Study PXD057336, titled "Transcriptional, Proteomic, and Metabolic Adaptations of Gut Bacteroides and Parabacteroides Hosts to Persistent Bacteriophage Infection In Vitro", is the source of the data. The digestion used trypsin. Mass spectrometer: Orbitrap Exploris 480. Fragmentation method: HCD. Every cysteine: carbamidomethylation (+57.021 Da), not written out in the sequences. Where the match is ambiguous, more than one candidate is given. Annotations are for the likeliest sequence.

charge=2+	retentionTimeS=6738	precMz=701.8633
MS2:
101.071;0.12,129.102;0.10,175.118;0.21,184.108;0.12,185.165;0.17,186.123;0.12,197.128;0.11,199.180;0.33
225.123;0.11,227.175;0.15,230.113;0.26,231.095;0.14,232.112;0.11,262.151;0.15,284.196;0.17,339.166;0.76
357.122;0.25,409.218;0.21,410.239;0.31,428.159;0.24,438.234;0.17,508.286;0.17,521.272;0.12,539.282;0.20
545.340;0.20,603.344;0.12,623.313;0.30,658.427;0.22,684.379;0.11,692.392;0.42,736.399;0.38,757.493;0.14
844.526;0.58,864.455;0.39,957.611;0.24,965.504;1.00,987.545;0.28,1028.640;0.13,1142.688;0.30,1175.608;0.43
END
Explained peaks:
y1	175.118
y2	262.151
y3	409.218
y4	508.286
y5	623.313
y6	736.399
y7	864.455
y8	965.504
b2	225.123
b3	339.166
b4	438.234
b5	539.282
b5-H2O	521.272
a2	197.128
a4	410.239
internal TQ	230.113
immonium Q	101.071
Proposed peptide: [Gln->pyro-Glu]-QLNVTQLDVFSR (confidence 90%)
PTMs: cyclisation to pyroglutamate on the N-terminus; Molecular formula: C62H99N17O20; Mass error: -9.4 ppm; Matched intensity: 49%; Backbone bonds with an ion: 10 of 11; Measured neutral mass: 1401.712 Da; Order not shown by the fragments: Q1-L2
Probable co-eluting peptide: QMNALSVLGLLSR, 2+, precursor 701.40. Ions: y5 545.340, y6 658.427, y7 757.493, y8 844.526, y9 957.611, y10 1028.640, y11 1142.688